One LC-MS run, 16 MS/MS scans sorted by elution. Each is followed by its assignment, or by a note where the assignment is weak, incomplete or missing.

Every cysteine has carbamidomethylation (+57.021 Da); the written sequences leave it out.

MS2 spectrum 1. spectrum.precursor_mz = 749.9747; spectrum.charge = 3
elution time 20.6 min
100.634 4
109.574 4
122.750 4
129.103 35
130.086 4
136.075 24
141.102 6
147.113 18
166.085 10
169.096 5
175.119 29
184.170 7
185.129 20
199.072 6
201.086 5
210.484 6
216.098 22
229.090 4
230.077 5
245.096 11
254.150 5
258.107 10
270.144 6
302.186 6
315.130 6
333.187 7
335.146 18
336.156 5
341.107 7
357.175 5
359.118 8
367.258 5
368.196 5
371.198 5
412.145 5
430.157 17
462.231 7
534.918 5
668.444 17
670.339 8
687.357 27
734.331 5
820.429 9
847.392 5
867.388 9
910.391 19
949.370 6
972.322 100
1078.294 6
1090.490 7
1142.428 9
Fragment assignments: nothing assigned
Hits: no peptide assigned

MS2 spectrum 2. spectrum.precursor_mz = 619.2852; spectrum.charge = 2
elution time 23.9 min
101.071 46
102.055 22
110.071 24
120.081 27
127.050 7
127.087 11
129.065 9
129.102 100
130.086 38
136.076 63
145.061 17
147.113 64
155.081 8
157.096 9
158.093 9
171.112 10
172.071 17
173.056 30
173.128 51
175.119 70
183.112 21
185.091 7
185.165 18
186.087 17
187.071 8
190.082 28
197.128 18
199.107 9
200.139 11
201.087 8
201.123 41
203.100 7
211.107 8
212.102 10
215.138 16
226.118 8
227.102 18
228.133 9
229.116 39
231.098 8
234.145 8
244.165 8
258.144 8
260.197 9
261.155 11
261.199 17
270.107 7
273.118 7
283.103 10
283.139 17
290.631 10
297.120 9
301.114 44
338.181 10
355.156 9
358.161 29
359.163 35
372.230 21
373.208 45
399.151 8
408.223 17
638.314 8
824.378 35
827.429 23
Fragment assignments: [(101.071, "Q immonium"), (102.055, "E immonium"), (120.081, "F immonium"), (129.102, "y1-H2O"), (130.086, "y1-NH3"), (145.061, "a2"), (147.113, "y1"), (173.056, "b2"), (261.155, "y2"), (273.118, "a3"), (283.103, "b3-H2O"), (301.114, "b3"), (408.223, "y3"), (638.314, "y5"), (824.378, "y7")]
Hits:
* DGQIGETEFNK | fairly high
Intensity explained: 35% | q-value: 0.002

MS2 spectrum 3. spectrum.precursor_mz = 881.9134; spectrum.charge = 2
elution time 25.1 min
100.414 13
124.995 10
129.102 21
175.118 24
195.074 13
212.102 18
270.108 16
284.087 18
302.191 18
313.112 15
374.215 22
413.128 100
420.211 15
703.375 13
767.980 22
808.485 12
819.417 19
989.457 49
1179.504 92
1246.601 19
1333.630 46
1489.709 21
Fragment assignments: [(129.102, "a2"), (175.118, "y1"), (374.215, "y4"), (703.375, "y7"), (989.457, "y10"), (1246.601, "y13"), (1333.630, "y14")]
Hits:
* VGDSASGTVGNDTLDAAGR | fairly high
Intensity explained: 32% | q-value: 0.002

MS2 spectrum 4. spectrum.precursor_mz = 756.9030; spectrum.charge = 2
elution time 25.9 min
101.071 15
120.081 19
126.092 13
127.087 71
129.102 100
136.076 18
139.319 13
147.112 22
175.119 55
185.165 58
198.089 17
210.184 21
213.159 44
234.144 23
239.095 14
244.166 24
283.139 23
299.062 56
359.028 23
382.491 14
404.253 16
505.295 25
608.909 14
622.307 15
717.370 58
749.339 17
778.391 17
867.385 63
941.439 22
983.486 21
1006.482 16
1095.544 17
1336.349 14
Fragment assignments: nothing assigned
Hits: no confident match

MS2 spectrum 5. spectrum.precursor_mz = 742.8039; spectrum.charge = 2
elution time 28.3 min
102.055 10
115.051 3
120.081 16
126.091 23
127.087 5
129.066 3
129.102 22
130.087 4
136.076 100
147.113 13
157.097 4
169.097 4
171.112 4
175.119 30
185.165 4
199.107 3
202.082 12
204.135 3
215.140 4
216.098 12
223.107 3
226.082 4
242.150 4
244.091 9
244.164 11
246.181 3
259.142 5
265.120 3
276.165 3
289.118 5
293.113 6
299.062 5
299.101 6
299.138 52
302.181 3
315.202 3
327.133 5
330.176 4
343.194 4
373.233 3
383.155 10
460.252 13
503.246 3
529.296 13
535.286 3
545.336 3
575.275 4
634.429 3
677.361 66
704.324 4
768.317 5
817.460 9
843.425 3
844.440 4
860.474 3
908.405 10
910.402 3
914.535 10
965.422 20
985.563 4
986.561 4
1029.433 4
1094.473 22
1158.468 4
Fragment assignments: [(102.055, "E immonium"), (120.081, "F immonium"), (136.076, "Y immonium"), (175.119, "y1"), (226.082, "int. EGG-H2O"), (244.091, "int. EGG"), (259.142, "y2-NH3"), (276.165, "y2"), (299.138, "a2"), (327.133, "b2"), (460.252, "y4-CH4SO"), (575.275, "y5-CH4SO"), (768.317, "y6"), (908.405, "y8-CH4SO"), (965.422, "y9-CH4SO"), (1029.433, "y9"), (1094.473, "y10-CH4SO"), (1158.468, "y10")]
Hits:
* YYEGGFEDTM[Oxidation]TR | very low

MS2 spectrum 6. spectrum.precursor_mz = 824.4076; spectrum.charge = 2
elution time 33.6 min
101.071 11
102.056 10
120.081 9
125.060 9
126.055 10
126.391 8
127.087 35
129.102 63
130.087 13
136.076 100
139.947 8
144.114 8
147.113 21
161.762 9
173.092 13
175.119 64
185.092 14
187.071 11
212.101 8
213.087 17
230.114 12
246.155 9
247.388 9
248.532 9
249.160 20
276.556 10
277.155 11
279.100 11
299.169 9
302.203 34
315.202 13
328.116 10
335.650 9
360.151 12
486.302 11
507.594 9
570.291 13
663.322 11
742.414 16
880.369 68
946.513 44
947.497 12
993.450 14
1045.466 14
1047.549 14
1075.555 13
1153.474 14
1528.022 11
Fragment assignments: [(101.071, "Q immonium"), (120.081, "F immonium"), (173.092, "b2"), (175.119, "y1"), (246.155, "y2"), (742.414, "y8"), (946.513, "y10")]
Hits:
* TAADSQQGFGSAPAIAR | medium

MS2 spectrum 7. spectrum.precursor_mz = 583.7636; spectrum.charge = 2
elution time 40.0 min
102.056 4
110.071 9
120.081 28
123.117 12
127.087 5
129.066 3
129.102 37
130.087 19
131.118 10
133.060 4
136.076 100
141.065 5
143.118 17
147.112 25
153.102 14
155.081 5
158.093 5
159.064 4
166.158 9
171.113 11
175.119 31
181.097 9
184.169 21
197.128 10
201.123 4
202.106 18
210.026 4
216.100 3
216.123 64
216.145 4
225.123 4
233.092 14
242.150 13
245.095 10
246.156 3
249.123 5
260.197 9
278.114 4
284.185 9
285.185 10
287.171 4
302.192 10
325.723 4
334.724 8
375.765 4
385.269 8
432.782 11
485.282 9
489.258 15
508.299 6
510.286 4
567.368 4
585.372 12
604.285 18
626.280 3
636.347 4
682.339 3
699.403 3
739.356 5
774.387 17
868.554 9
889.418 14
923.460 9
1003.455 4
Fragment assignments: [(136.076, "Y immonium"), (158.093, "y1-NH3"), (175.119, "y1"), (278.114, "b2"), (489.258, "y3"), (604.285, "y4"), (774.387, "y6"), (889.418, "y7"), (1003.455, "y8")]
Hits:
* YNDGLDQWR | fairly high
Intensity explained: 27% | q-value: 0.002

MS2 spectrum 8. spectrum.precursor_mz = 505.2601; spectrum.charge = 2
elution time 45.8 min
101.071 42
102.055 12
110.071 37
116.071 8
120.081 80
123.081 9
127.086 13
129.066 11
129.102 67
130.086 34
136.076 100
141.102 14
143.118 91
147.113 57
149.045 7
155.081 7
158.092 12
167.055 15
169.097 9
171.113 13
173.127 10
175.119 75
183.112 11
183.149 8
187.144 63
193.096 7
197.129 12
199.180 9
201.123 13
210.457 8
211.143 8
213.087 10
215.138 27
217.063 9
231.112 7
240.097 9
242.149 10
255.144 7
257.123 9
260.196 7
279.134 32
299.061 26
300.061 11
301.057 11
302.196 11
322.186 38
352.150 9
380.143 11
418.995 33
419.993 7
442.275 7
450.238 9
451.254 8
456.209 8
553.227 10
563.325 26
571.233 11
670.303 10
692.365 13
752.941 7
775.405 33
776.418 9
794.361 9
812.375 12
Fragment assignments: [(101.071, "Q immonium"), (102.055, "E immonium"), (120.081, "F immonium"), (143.118, "a2"), (158.092, "y1-NH3"), (171.113, "b2"), (175.119, "y1"), (322.186, "y2"), (450.238, "y3"), (563.325, "y4"), (692.365, "y5"), (775.405, "y6-CH4SO")]
Hits:
* GIM[Oxidation]ELQFR | fairly high
Intensity explained: 34% | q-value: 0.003

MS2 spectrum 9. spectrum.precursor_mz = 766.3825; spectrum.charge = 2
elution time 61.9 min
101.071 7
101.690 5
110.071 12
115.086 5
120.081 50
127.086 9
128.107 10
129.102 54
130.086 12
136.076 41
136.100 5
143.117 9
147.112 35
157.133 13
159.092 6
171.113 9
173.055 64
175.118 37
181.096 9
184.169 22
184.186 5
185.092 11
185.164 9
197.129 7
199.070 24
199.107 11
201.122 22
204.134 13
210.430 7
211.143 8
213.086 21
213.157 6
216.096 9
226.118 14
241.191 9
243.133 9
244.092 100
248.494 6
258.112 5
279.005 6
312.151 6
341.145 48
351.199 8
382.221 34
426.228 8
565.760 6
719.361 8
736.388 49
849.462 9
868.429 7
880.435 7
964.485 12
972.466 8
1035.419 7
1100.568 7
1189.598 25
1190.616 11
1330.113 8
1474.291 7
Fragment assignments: [(101.071, "Q immonium"), (129.102, "y1-H2O"), (130.086, "y1-NH3"), (136.076, "Y immonium"), (147.112, "y1"), (173.055, "b2"), (216.096, "a3"), (244.092, "b3"), (341.145, "int. PQD"), (719.361, "y6-NH3"), (736.388, "y6"), (849.462, "y7"), (964.485, "y8"), (1189.598, "y10")]
Hits:
* DGAVPQDLPYSLEK | fairly high
Intensity explained: 48% | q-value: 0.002

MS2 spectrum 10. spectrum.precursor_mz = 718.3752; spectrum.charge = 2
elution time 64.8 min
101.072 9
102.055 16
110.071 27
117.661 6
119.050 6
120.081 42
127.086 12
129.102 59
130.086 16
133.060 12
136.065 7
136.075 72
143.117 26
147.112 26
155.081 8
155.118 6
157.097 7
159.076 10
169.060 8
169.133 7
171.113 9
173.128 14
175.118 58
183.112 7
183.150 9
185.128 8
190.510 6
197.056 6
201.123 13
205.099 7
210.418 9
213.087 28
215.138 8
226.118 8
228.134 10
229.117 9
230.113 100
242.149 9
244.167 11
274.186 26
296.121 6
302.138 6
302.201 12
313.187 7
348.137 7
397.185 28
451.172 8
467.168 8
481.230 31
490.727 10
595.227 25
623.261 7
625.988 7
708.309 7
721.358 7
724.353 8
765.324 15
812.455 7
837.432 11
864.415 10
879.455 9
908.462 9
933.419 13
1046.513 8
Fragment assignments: nothing assigned
Hits: unknown

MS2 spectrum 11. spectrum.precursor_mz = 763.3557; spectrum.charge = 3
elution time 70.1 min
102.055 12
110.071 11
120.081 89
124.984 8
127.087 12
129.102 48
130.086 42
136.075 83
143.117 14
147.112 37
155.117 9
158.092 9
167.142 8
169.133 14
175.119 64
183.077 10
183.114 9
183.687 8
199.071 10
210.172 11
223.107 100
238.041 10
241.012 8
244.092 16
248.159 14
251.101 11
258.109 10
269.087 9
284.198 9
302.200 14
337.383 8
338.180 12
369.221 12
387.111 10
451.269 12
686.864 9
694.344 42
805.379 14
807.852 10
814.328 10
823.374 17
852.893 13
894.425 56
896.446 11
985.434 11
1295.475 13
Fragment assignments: nothing assigned
Hits: not identified

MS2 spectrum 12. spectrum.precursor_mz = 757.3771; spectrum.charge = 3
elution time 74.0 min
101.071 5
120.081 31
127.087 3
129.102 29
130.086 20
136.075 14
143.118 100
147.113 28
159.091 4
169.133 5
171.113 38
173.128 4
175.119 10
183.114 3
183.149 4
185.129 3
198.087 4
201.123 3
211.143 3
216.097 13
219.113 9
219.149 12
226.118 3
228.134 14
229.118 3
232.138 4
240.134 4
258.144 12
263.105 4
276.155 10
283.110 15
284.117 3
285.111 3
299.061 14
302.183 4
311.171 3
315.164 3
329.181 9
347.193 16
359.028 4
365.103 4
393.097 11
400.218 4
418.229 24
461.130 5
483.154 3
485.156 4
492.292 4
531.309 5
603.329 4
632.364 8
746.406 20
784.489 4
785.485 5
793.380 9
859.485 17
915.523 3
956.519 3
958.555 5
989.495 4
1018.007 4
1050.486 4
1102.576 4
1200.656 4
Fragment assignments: nothing assigned
Hits: not identified

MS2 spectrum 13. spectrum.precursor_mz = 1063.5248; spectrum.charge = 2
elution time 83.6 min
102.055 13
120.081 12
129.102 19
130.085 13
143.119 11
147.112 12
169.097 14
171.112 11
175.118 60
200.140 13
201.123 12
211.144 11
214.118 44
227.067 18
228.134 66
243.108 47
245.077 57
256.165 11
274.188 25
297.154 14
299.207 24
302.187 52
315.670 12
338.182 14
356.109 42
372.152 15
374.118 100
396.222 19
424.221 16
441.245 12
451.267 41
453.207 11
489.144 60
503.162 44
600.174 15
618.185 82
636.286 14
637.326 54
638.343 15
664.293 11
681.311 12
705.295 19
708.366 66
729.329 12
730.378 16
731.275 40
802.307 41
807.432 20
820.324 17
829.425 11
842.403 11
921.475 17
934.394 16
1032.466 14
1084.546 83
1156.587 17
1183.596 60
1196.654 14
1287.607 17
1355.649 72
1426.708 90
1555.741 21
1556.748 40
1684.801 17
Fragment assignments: nothing assigned
Hits: not identified

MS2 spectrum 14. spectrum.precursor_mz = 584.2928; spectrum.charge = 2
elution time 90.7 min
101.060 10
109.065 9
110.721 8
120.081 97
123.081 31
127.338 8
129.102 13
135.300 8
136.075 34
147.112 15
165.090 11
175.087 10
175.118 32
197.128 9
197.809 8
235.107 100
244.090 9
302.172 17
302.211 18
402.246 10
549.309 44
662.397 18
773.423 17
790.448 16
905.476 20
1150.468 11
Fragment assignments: [(120.081, "F immonium"), (175.118, "y1"), (235.107, "a2"), (244.090, "int. DQ"), (402.246, "y3"), (549.309, "y4"), (662.397, "y5"), (773.423, "y6-NH3"), (790.448, "y6"), (905.476, "y7")]
Hits:
* DFDQIFNIR | high
Intensity explained: 62% | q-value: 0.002

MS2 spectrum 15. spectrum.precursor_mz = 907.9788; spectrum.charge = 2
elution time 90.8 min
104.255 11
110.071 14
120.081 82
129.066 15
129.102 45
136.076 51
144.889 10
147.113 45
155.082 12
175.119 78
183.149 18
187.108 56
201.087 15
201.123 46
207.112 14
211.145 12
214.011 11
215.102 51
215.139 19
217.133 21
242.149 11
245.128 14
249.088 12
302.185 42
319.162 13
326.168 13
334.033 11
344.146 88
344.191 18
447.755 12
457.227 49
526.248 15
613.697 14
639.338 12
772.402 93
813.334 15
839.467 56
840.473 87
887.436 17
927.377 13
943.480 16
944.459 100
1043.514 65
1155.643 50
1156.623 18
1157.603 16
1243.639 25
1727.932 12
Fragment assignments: nothing assigned
Hits: no confident match

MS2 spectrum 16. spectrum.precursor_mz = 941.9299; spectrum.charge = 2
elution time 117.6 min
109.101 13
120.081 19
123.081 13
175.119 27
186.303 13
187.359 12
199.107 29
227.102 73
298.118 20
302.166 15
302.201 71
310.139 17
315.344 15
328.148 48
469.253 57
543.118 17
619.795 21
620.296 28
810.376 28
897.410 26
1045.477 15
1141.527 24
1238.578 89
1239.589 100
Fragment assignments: nothing assigned
Hits: no confident match

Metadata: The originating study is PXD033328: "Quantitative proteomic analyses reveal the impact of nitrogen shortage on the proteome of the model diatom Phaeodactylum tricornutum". Organism of origin: Phaeodactylum tricornutum. Digestion of the proteins employed trypsin. Run on Q Exactive HF, fragmented with HCD.